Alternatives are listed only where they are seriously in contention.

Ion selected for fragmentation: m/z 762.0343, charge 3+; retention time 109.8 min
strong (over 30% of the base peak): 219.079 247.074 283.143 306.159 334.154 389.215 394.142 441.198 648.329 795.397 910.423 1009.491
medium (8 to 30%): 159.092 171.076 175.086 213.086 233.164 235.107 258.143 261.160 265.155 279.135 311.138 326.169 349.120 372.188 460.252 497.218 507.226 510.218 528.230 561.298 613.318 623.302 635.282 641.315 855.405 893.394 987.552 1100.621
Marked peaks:
389.22: y3 +NQK
460.25: y4 +A
561.30: y5 +T
648.33: y6 +S
795.40: y7 +F
910.42: y8 +D
1009.49: y9 +V
247.07: b2 +DM
394.14: b3 +F
507.23: b4 +L
635.28: b5 +Q
258.14: y2-NH3
372.19: y3-NH3
893.39: y8-NH3
219.08: a2
213.09: PD internal
233.16: FL-CO internal
235.11: FS internal
261.16: FL internal
326.17: PDL internal
441.20: PDLD internal
528.23: PDLDS internal
641.32: PDLDSL internal
Peptide: DMFLQPDLDSLVDFSTANQK
Confidence: 0.99
Close rivals: none
Modified residues: none
Bonds covered: 11 of 19
Protein match: Myb-binding protein 1A (Mybbp1a, O35821)
Residues: 410-429
Precursor neutral mass: 2283.081 Da
Stretches of unproven order: D1-M2, P6-L11, N18-K20

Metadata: Derived from Rattus norvegicus. Conditions of this sample: material: beta cell line (insulinoma cells); extract: anti-FLAG co-immunoprecipitate, on-bead tryptic digest. Proteins were subjected to digestion with trypsin. The instrument was Q Exactive, and the fragmentation method was HCD.